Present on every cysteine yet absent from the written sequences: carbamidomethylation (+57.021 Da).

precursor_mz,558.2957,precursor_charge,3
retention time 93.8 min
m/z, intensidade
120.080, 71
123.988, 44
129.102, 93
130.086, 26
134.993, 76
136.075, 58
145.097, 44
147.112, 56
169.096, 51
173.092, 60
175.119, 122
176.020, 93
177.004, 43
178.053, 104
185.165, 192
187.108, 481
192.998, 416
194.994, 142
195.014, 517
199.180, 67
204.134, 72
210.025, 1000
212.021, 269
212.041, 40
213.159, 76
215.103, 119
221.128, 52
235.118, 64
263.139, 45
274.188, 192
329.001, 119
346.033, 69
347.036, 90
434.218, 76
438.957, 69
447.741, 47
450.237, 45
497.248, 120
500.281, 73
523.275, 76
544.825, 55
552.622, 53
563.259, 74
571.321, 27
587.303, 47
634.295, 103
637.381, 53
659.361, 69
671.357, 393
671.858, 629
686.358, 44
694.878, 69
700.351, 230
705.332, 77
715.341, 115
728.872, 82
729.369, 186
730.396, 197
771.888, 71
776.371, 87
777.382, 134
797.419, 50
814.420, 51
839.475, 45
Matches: {"LLERFDRDQPEVR": "very likely, 90%"}
Modified residues: none | Chemical formula: C72H117N23O23 | Mass error: -2.4 ppm | Explained intensity: 14% | Bonds covered: 5 of 12 | Source protein: NAD-specific glutamate dehydrogenase (gdhB, Q9HZE0) | Organism: Pseudomonas aeruginosa | Stretches of unproven order: L1-D6, R7-D8, P10-E11
Fragment annotation: y1 at 175.119, y2 at 274.188, y4 at 500.281, y7^2 at 450.237, b8^2 at 523.275, b9^2 at 587.303, b11^2 at 700.351, y11-NH3^2 at 715.341, y12-NH3^2 at 771.888, a2 at 199.180, precursor-NH3^3 at 552.622, immonium F at 120.080
Apparently also in the isolation window: DVDPQRLAAAAECVR [z=3] - b2 at 215.103, y3 at 434.218, y4 at 563.259, y5 at 634.295, y6 at 705.332, y7 at 776.371

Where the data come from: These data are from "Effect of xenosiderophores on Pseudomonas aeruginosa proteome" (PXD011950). The sample under study is from Pseudomonas aeruginosa PAO1. The study asks how Pseudomonas aeruginosa changes its proteome when it senses siderophores made by other microbes (xenosiderophores). PAO1 was grown under iron starvation with or without different xenosiderophores, and cell lysates were analysed by shotgun proteomics in biological triplicates. Experimental condition: strain: PAO1; material: cell lysate; medium: iron-starvation medium. Enzyme: trypsin. Instrument | Q Exactive.